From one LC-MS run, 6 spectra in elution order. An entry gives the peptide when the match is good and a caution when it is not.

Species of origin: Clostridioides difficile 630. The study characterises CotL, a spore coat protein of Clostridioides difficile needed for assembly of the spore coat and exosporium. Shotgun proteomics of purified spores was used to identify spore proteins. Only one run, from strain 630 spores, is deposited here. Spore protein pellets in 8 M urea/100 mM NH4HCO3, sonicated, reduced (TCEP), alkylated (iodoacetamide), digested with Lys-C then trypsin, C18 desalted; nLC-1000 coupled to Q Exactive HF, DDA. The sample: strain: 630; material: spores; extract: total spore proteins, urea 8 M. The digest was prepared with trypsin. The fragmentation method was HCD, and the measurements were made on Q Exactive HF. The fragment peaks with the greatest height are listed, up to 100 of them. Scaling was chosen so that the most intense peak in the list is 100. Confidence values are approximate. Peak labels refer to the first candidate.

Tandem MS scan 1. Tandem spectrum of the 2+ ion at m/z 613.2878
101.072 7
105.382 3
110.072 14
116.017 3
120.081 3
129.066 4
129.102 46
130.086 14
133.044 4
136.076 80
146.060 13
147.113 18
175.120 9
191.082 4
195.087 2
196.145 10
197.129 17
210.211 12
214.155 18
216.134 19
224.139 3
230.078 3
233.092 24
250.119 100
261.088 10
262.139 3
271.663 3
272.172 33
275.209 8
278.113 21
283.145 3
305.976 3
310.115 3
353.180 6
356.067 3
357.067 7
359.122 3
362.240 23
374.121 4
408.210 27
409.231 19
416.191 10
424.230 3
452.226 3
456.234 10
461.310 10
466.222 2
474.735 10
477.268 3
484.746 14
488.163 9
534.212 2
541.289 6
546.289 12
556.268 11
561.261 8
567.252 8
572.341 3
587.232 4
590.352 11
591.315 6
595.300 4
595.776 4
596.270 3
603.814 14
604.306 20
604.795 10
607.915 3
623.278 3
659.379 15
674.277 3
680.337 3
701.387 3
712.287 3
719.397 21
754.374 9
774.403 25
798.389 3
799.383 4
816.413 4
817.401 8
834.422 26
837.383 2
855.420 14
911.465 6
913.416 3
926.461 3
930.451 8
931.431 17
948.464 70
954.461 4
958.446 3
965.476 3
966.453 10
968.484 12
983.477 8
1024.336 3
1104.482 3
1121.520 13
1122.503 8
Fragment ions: 147.11 -> y1 +K; 275.21 -> y2 +K; 362.24 -> y3 +S; 461.31 -> y4 +V; 590.35 -> y5 +E; 719.40 -> y6 +E; 834.42 -> y7 +D; 948.46 -> y8 +N; 474.74 -> y8²⁺; 556.27 -> y9²⁺ +Y; 278.11 -> b2 +NY; 129.10 -> y1-H2O; 130.09 -> y1-NH3; 572.34 -> y5-H2O; 701.39 -> y6-H2O; 816.41 -> y7-H2O; 817.40 -> y7-NH3; 930.45 -> y8-H2O; 931.43 -> y8-NH3; 466.22 -> y8-NH3²⁺; 261.09 -> b2-NH3; 250.12 -> a2; 216.13 -> SK internal; 230.08 -> ND internal; 359.12 -> NDE internal; 374.12 -> DEE internal; 488.16 -> NDEE internal; 136.08 -> immonium Y
Best candidate: NYNDEEVSKK (confident, 99%)
Modifications: none; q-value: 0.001; Neutral mass: 1224.561 Da; Residues the ladder does not order: none

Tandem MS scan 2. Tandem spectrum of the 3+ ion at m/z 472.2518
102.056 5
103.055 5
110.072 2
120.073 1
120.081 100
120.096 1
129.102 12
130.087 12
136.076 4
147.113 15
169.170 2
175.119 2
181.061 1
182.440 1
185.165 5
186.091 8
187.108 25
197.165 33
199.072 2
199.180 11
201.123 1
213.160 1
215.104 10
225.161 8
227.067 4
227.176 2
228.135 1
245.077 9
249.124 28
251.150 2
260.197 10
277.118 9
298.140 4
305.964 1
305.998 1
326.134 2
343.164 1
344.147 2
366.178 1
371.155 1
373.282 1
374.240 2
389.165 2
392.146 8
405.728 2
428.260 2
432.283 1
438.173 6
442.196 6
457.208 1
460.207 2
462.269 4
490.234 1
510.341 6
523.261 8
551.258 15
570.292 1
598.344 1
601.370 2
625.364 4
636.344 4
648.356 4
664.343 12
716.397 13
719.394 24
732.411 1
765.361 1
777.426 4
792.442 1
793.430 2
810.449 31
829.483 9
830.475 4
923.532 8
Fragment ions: 147.11 -> y1 +K; 260.20 -> y2 +I; 373.28 -> y3 +I; 510.34 -> y4 +H; 625.36 -> y5 +D; 810.45 -> y7 +GQ; 405.73 -> y7²⁺; 923.53 -> y8 +I; 462.27 -> y8²⁺; 277.12 -> b2 +FE; 392.15 -> b3 +D; 129.10 -> y1-H2O; 130.09 -> y1-NH3; 792.44 -> y7-H2O; 249.12 -> a2; 185.17 -> VI-CO internal; 187.11 -> DV-CO internal; 199.18 -> II-CO internal; 213.16 -> VI internal; 215.10 -> DV internal; 227.07 -> ED-H2O internal; 227.18 -> II internal; 245.08 -> ED internal; 251.15 -> HI internal; 326.13 -> EDV-H2O internal; 344.15 -> EDV internal; 366.18 -> DHI internal; 438.17 -> GQDH internal; 102.06 -> immonium E; 110.07 -> immonium H; 120.08 -> immonium F
Best candidate: FEDVIGQDHIIK selected as M+1 (confident, 99%)
Modifications: none; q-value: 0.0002; Neutral mass: 1413.734 Da (M+1 peak); Residues the ladder does not order: F1-E2, G6-Q7

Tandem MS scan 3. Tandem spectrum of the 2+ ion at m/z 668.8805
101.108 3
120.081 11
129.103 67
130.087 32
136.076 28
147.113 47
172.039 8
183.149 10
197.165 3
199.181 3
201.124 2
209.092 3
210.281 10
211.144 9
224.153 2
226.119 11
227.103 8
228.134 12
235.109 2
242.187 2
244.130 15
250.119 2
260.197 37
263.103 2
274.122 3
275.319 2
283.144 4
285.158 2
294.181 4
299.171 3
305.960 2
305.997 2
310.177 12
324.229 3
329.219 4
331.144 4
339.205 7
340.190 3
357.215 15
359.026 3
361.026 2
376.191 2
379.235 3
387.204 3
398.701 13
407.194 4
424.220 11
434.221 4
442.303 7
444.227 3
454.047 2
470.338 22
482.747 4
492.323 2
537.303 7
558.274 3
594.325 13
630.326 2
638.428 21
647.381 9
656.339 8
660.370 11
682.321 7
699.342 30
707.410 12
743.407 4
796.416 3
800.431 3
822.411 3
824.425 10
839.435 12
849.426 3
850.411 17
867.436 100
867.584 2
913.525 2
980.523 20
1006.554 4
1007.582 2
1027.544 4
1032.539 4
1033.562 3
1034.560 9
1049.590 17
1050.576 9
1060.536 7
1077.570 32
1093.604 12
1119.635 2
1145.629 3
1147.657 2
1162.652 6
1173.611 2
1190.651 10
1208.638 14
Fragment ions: 147.11 -> y1 +K; 260.20 -> y2 +L; 470.34 -> y4 +PI; 638.43 -> y6 +PA; 228.13 -> b2 +(carb)-AL; 299.17 -> b3 +A; 699.34 -> b6 +ERD; 398.70 -> b7²⁺ +P; 867.44 -> b8 +A; 434.22 -> b8²⁺; 482.75 -> b9²⁺ +P; 1077.57 -> b10 +I; 1190.65 -> b11 +L; 129.10 -> y1-H2O; 130.09 -> y1-NH3; 242.19 -> y2-H2O; 682.32 -> b6-NH3; 849.43 -> b8-H2O; 850.41 -> b8-NH3; 1060.54 -> b10-NH3; 839.44 -> a8; 1162.65 -> a11; 660.37 -> precursor-NH3²⁺; 183.15 -> PI-CO internal; 211.14 -> PI internal; 324.23 -> PIL internal; 379.24 -> PAPI internal; 101.11 -> immonium K
Best candidate: (carb)-ALAERDPAPILK (probable, 90%)
Modifications: carbamylation on the N-terminus; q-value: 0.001; Neutral mass: 1335.746 Da; Residues the ladder does not order: A1-L2, E4-D6

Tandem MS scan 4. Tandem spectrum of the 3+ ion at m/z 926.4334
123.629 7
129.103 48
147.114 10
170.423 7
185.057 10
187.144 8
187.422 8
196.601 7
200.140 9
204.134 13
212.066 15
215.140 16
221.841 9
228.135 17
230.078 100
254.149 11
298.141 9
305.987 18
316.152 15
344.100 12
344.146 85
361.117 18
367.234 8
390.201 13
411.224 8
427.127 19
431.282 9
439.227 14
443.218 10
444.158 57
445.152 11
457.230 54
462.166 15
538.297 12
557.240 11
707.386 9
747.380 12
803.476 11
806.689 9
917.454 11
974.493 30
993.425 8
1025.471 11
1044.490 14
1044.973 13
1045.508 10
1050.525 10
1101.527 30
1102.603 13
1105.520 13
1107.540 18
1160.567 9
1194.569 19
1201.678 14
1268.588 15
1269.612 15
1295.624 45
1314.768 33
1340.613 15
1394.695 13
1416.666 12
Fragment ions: 147.11 -> y1 +K; 390.20 -> y3 +NE; 917.45 -> y8; 974.49 -> y9 +G; 1105.52 -> y10 +M; 1268.59 -> y11 +Y; 1044.97 -> y18²⁺; 1101.53 -> y19²⁺ +L; 230.08 -> b2 +DN; 361.12 -> b3 +M; 462.17 -> b4 +T; 129.10 -> y1-H2O; 212.07 -> b2-H2O; 444.16 -> b4-H2O; 557.24 -> b5-H2O; 228.14 -> GGI internal; 298.14 -> SLD-H2O internal; 316.15 -> SLD internal; 344.15 -> LDD internal
Best candidate: DNMTILSLDDN(deam)KFYMGGINKDNEK selected as M+1 (probable, 85%); alternatively another sequence or form (unlikely, 15%)
Modifications: deamidation on N11; Neutral mass: 2776.278 Da (M+1 peak); Residues the ladder does not order: D1-N2, S7-F13, G17-D21, N22-E23

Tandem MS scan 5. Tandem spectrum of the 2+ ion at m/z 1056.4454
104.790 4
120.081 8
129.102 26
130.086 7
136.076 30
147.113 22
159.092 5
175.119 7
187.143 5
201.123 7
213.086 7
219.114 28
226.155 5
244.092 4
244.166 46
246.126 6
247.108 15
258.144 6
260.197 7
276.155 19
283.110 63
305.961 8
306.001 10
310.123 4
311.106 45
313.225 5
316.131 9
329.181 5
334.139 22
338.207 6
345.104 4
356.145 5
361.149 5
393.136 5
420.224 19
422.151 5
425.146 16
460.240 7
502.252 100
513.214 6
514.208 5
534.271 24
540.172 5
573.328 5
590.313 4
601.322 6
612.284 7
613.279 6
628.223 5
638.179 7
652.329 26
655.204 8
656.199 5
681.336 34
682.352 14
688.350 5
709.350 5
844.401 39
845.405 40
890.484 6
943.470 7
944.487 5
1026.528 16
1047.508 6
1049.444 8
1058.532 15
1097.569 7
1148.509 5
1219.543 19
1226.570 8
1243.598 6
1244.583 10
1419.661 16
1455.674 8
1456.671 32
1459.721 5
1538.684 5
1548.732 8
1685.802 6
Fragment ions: 147.11 -> y1 +K; 260.20 -> y2 +L; 420.22 -> y3 +C(cam); 534.27 -> y4 +N; 681.34 -> y5 +F; 844.40 -> y6 +Y; 943.47 -> y7 +V; 1243.60 -> y9 +WN; 1455.67 -> y11 +PD; 311.11 -> b2 +M(ox)Y; 425.15 -> b3 +N; 540.17 -> b4 +D; 655.20 -> b5 +D; 129.10 -> y1-H2O; 130.09 -> y1-NH3; 1226.57 -> y9-NH3; 247.11 -> b2-CH4SO; 361.15 -> b3-CH4SO; 638.18 -> b5-NH3; 283.11 -> a2; 345.10 -> NDD internal; 422.15 -> FNC(cam) internal; 120.08 -> immonium F; 136.08 -> immonium Y; 159.09 -> immonium W; 845.41 -> y6 13C; 1456.67 -> y11 13C
Best candidate: M(ox)YNDDPDWNVYFNC(cam)LK selected as M+2 (confident, 98%)
Modifications: oxidation on M1 and carbamidomethylation on C14; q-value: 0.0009; Neutral mass: 2110.876 Da (M+2 peak); Residues the ladder does not order: M1-Y2, P6-D7, W8-N9

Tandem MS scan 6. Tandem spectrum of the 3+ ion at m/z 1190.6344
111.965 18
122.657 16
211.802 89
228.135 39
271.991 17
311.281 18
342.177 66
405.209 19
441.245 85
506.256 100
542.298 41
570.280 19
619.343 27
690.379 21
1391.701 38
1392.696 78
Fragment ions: 405.21 -> y4; 506.26 -> y5 +T; 619.34 -> y6 +I; 690.38 -> y7 +A; 1391.70 -> y14; 228.14 -> b2 +NI; 342.18 -> b3 +N; 441.25 -> b4 +V; 542.30 -> b5 +T; 1392.70 -> y14 13C
Best candidate: NINVTPSPDEELTAGSILVIIGQNTSITAITSGNK selected as M+2 (likely, 80%); alternatively NINVTPSPDEELTAGSILVIIGQN(deam)TSITAITSGNK selected as M+1 (unlikely, 5%)
Neutral mass: 3568.881 Da (M+2 peak)